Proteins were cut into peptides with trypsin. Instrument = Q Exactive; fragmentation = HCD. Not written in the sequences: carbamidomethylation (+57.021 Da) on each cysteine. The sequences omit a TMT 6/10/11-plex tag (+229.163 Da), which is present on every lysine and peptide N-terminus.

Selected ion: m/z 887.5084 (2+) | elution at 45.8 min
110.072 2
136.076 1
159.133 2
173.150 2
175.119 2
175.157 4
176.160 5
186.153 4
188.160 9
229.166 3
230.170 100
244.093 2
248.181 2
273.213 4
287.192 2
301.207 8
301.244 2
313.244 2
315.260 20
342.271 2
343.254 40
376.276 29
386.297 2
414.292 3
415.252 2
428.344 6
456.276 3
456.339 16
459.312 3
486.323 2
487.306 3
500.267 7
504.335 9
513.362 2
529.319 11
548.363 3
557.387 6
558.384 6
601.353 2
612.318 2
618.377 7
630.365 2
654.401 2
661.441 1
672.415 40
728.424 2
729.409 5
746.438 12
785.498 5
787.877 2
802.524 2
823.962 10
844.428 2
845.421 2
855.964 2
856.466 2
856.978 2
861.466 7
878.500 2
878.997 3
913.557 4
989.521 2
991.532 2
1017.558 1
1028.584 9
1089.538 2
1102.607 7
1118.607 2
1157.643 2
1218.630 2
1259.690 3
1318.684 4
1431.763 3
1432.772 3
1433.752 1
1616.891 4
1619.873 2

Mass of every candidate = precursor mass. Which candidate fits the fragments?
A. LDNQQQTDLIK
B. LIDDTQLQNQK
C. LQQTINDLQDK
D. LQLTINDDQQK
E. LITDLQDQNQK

The answer is E. Matched b and y ion counts: 3 for A, 9 for B, 3 for C, 4 for D and 16 for E.

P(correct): 99%
Matched peaks:
| m/z | ion |
|---|---|
| 230.170 | intact tag |
| 244.093 | internal QD |
| 315.260 | a(1) |
| 343.254 | b(1) |
| 376.276 | y(1) |
| 428.344 | a(2) |
| 456.339 | b(2) |
| 486.323 | y(2)-H2O |
| 487.306 | y(2)-NH3 |
| 504.335 | y(2) |
| 557.387 | b(3) |
| 601.353 | y(3)-NH3 |
| 618.377 | y(3) |
| 654.401 | b(4)-H2O |
| 672.415 | b(4) |
| 728.424 | y(4)-H2O |
| 729.409 | y(4)-NH3 |
| 746.438 | y(4) |
| 785.498 | b(5) |
| 861.466 | y(5) |
| 878.500 | precursor-H2O++ |
| 878.997 | precursor-NH3++ |
| 913.557 | b(6) |
| 989.521 | y(6) |
| 1028.584 | b(7) |
| 1102.607 | y(7) |
| 1318.684 | y(9) |
| 1431.763 | y(10) |
| 1432.772 | y(10) isotope |